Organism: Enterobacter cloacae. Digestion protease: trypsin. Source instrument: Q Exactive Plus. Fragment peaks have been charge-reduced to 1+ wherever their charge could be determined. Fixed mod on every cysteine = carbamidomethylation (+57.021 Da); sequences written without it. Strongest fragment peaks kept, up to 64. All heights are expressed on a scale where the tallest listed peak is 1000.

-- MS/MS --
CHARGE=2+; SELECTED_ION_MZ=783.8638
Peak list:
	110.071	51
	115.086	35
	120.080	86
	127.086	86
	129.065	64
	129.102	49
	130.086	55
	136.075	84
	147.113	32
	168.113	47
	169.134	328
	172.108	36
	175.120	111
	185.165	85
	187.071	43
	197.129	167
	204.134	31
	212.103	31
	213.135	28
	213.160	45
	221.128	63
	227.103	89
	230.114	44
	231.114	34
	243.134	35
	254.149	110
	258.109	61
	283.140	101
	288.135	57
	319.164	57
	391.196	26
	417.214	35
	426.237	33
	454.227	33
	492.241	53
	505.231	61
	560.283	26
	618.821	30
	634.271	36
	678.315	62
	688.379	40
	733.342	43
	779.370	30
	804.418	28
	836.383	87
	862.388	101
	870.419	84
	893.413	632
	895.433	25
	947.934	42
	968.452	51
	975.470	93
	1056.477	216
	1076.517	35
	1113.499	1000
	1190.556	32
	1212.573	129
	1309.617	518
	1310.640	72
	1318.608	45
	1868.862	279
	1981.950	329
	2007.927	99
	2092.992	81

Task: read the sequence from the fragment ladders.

Taking the precursor at m/z 783.8638 with its charge of 2+, we get a neutral mass of 1565.713 Da.

y ladder as read from the C-terminus, with water plus a proton (19.018) as the base:
y1 175.120: +156.102 = R
y3 391.196: +216.076 = possibly D + T, or E + S (order not shown)
y4 492.241: +101.045 = T
y5 678.315: +186.074 = W
y6 779.370: +101.055 = T
y7 836.383: +57.013 = G
y8 893.413: +57.030 = G
y9 1056.477: +163.064 = Y
y10 1113.499: +57.022 = G
y11 1212.573: +99.074 = V
y12 1309.617: +97.044 = P
From the final y ion to the whole peptide (MH+): 257.10 = possibly A + W, or C(+57.02) + P, or E + Q (order not shown)

The b ladder begins at 1.007 (a proton) and is read from the N-terminus:
b(n) 129.065: +128.058 = possibly Q, or A + G (order not shown)
b(n) 258.109: +129.044 = E
b(n) 454.227: +196.118 = possibly P + V (order not shown)

That gives [128.058]EPVGYGGTWT[216.076]R; these steps do not settle the rest.

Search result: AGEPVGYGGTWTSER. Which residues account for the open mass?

- AG: calculated 128.059, observed 128.058
- SE: calculated 216.075, observed 216.076
Calculated mass 1565.711 Da; observed 1565.713 Da.

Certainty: high
Explained peaks: 129.065: b2+; 136.075: imm(Y); 169.134: PV-CO internal; 175.120: y1+; 187.071: GE internal; 197.129: PV internal; 227.103: EP internal; 230.114: a3+; 254.149: PVG internal; 258.109: b3+; 288.135: TW internal; 391.196: y3+; 417.214: PVGY internal; 426.237: a5+; 454.227: b5+; 492.241: y4+; 678.315: y5+; 779.370: y6+; 836.383: y7+; 893.413: y8+; 1056.477: y9+; 1113.499: y10+; 1212.573: y11+; 1309.617: y12+